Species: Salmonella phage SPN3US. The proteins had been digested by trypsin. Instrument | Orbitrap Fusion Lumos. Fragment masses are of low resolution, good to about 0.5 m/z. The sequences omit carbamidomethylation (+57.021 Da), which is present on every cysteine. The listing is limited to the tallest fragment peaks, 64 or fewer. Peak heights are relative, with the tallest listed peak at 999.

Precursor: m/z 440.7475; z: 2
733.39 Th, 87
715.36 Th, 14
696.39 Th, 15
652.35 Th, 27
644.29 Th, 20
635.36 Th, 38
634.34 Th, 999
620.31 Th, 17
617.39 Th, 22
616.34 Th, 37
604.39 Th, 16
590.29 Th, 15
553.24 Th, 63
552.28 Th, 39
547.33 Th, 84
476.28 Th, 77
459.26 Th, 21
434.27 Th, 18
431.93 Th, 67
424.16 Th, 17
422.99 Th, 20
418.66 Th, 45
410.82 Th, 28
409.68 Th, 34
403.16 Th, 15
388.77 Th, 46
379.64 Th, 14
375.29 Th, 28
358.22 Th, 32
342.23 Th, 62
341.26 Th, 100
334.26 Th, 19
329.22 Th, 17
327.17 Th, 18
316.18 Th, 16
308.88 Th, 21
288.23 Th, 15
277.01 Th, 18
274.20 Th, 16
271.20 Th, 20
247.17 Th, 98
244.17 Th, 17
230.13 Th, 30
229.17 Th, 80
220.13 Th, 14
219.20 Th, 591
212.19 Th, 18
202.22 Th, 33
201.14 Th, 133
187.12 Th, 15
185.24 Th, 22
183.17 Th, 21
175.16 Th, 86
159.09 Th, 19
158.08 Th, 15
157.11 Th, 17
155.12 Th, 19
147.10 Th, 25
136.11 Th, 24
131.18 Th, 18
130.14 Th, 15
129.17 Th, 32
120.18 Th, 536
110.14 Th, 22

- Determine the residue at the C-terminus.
  Arginine [R].

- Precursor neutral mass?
  The expression (m/z − 1.00728) × 2 evaluates to 879.480 Da.

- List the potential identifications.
  1. FVSATSLR: near certain

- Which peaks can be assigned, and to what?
  175.16 y1, 219.20 a2, 229.17 b2-H2O, 247.17 b2, 375.29 y3, 431.93 precursor-H2O^2, 459.26 y4-NH3, 476.28 y4, 547.33 y5, 616.34 y6-H2O, 634.34 y6, 635.36 y6 13C, 733.39 y7